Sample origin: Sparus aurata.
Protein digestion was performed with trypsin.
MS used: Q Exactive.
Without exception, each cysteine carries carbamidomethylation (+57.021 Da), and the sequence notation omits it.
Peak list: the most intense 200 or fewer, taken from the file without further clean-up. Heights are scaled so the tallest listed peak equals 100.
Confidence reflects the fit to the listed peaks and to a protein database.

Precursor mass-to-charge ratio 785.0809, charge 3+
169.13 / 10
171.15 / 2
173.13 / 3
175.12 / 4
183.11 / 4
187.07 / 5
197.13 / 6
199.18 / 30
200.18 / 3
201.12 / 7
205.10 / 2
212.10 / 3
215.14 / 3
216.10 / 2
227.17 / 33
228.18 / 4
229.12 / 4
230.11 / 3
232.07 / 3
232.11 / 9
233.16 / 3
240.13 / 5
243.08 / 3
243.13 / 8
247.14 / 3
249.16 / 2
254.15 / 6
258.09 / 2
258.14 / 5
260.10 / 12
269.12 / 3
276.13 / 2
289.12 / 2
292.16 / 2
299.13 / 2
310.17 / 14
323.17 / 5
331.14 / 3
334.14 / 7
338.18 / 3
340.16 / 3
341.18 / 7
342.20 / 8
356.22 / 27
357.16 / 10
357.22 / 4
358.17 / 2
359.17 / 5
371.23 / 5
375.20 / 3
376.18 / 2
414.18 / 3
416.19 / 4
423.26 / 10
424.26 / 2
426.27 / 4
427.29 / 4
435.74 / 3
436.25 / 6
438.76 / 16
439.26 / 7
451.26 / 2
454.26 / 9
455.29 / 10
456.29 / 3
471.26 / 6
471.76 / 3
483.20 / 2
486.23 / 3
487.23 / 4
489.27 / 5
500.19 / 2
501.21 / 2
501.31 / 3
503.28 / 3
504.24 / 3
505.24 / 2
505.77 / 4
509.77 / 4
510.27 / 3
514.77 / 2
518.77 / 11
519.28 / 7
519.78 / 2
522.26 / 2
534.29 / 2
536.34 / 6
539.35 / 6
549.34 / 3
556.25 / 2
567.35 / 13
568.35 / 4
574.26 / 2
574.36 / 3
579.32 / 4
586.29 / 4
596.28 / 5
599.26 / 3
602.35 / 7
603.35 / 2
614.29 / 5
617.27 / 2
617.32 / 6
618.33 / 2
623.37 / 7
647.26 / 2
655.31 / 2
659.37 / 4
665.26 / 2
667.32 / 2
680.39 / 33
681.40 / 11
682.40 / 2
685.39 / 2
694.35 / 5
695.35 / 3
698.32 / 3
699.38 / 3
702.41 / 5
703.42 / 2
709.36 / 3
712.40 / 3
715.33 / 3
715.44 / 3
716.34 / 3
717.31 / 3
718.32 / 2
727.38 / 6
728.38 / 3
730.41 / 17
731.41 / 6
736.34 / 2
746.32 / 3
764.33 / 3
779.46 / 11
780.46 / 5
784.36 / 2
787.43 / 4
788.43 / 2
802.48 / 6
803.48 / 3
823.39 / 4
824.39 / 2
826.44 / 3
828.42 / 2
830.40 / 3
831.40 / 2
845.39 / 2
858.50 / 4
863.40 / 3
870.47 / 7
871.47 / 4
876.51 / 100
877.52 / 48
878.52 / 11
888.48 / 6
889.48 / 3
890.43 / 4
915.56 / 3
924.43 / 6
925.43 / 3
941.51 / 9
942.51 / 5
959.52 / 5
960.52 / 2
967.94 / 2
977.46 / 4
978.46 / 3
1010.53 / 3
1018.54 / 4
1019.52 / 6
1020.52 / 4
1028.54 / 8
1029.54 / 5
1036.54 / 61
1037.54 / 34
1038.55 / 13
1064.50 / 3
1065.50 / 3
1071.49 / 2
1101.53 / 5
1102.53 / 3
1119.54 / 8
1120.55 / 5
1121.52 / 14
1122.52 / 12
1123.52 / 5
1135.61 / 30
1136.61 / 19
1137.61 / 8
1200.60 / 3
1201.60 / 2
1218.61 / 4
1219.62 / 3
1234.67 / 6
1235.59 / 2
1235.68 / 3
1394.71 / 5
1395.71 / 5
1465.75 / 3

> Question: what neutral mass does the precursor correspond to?
2352.221 Da [(m/z − 1.00728) × 3].

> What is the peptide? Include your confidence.
ILEVFGAGTACVVCPVGSLLYK 0.99

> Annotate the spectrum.
y2 = 310.17; y3 = 423.26; y4 = 536.34; y5 = 623.37; y6 = 680.39; y7 = 779.46; y8 = 876.51; y8^2 = 438.76; y9 = 1036.54; y9^2 = 518.77; y10 = 1135.61; y11 = 1234.67; y12 = 1394.71; y13 = 1465.75; b2 = 227.17; b3 = 356.22; b4 = 455.29; b5 = 602.35; b6 = 659.37; b7 = 730.41; b8 = 787.43; b9 = 888.48; b10 = 959.52; b11 = 1119.54; b12 = 1218.61; y2-H2O = 292.16; y8-H2O = 858.50; y9-H2O = 1018.54; y9-NH3 = 1019.52; y9-H2O^2 = 509.77; b7-H2O = 712.40; b9-H2O = 870.47; b10-H2O = 941.51; b11-H2O = 1101.53; b12-H2O = 1200.60; a2 = 199.18; a4 = 427.29; a5 = 574.36; a7 = 702.41; int PV-CO = 169.13; int SL-CO = 173.13; int SL-H2O = 183.11; int PV = 197.13; int SL = 201.12; int FG = 205.10; int AGT-H2O = 212.10; int LE-CO = 215.14; int EV = 229.12; int AGT = 230.11; int AC = 232.07; int CV-CO = 232.11; int GSL-H2O = 240.13; int LE = 243.13; int VF = 247.14; int PVG = 254.15; int CP = 258.09; int GSL = 258.14; int CV = 260.10; int FGA = 276.13; int ACV = 331.14; int PVGS = 341.18; int LEV = 342.20; int VCP = 357.16; int CVV = 359.17; int GSLL = 371.23; int VFGA = 375.20; int CPVG = 414.18; int PVGSL = 454.26; int LEVF = 489.27; int PVGSLL = 567.35; a2 13C = 200.18; b2 13C = 228.18; b3 13C = 357.22; y3 13C = 424.26; y8^2 13C = 439.26; b4 13C = 456.29; y9-H2O^2 13C = 510.27; y9^2 13C = 519.28; y9^2 13C2 = 519.78; int PVGSLL 13C = 568.35; b5 13C = 603.35; y6 13C = 681.40; y6 13C2 = 682.40; a7 13C = 703.42; b7 13C = 731.41; y7 13C = 780.46; b8 13C = 788.43; b9-H2O 13C = 871.47; y8 13C = 877.52; y8 13C2 = 878.52; b9 13C = 889.48; b10-H2O 13C = 942.51; b10 13C = 960.52; y9-NH3 13C = 1020.52; y9 13C = 1037.54; y9 13C2 = 1038.55; b11-H2O 13C = 1102.53; b11 13C = 1120.55; y10 13C = 1136.61; y10 13C2 = 1137.61; b12-H2O 13C = 1201.60; b12 13C = 1219.62; y11 13C = 1235.68; y12 13C = 1395.71

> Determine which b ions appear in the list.
b2, b3, b4, b5, b6, b7, b8, b9, b10, b11 and b12.

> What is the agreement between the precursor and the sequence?
The calculated value is m/z 785.0813, and the resulting error is -0.5 ppm.

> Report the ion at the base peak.
m/z 876.51 is labelled y8, which refers to the last 8 residues (PVGSLLYK), charge 1+.

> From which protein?
Branched-chain-amino-acid aminotransferase (BCAT2, A0A671XD21), residues 377 to 398.